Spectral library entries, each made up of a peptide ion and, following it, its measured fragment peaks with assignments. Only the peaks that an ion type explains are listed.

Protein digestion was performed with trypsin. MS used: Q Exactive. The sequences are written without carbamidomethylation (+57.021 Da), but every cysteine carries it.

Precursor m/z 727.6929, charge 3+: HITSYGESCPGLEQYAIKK
155.081:12 <int. PG>
187.071:8 <int. GE>
223.155:59 <a2>
235.105:5 <int. YA>
242.185:5 <int. IK>
248.070:7 <int. SC>
251.150:47 <b2>
268.165:10 <int. PGL>
275.207:13 <y2>
352.194:10 <b3>
397.207:32 <int. PGLE>
421.221:10 <b4-H2O>
459.327:11 <y4>
584.279:9 <b5-H2O>
622.393:13 <y5>
659.312:47 <b6>
788.352:27 <b7>
857.377:11 <b8-H2O>
879.493:14 <y7>
1049.590:17 <y9>
1146.651:100 <y10>
Match confidence: 0.99